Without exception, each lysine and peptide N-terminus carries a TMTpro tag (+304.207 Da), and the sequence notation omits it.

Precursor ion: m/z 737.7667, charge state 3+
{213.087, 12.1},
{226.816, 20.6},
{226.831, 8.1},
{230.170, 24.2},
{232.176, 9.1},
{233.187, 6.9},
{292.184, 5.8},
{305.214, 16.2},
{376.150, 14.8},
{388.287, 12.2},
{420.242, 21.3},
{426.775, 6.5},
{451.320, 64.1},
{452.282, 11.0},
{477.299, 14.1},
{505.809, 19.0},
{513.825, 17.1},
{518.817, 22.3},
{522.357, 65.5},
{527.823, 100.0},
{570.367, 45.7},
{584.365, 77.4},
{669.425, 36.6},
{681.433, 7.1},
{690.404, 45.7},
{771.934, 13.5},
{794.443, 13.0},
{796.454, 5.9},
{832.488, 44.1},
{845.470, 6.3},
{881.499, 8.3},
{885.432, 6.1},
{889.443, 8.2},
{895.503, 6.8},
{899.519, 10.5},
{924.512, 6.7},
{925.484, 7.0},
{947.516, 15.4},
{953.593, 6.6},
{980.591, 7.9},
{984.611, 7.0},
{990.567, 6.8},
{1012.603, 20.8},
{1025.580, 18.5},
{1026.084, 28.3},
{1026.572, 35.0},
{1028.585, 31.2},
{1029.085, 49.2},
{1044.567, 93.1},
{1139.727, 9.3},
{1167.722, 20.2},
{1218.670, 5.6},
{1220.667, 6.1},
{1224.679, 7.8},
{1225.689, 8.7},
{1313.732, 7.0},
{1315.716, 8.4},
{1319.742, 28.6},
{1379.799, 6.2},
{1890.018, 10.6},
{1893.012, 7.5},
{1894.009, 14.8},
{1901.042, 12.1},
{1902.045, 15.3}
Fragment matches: y1+ at 451.320, y2+ at 522.357, y3+ at 669.425, y4+ at 832.488, y5+ at 947.516, y6+ at 1044.567, b1+ at 420.242, b2++ at 426.775, b3+ at 953.593, b3++ at 477.299, b4++ at 527.823, b5+ at 1167.722, b5++ at 584.365, b7+ at 1379.799, b7++ at 690.404, b8++ at 771.934, b9++ at 845.470, b4-H2O++ at 518.817, a5+ at 1139.727, int. PD at 213.087, int. PDY at 376.150, whole tag at 305.214
Call: DKTTIPDYFAK (0.99)
Formula: C84[13C]21H166N16[15N]6O28
Error: +0.6 ppm
Backbone bonds with an ion: 10 of 10
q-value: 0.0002
Order taken from the database: none

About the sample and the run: Digested with trypsin. Instrument | Orbitrap Fusion Lumos.